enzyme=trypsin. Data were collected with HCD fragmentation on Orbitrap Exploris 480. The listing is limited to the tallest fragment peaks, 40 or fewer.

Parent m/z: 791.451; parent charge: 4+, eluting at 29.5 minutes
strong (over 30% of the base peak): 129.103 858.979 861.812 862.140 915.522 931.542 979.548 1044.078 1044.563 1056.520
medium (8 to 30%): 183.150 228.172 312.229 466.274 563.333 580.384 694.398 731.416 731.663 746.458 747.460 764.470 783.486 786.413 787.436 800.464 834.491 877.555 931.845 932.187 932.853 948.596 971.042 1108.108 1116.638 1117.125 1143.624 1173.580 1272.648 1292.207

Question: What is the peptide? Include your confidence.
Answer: AAVKPIPSIAQEQITIDRDGKPSALFIAGR
Confidence in the match: 99%

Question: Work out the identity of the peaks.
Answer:
228.172 internal-VK
466.274 y9++
563.333 y5
580.384 b6
694.398 y13++
746.458 b8-H2O
747.460 y7
764.470 b8
834.491 y8
858.979 y16++
861.812 y24+++
862.140 y24+++ iso1
877.555 b9
915.522 y17++
931.542 y9
931.845 y26+++
932.187 y26+++ iso1
948.596 b10
971.042 y18-NH3++
979.548 y18++
1044.078 y19++
1108.108 y20++
1143.624 y21++
1292.207 y24++

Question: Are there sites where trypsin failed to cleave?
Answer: missed=1; after R18.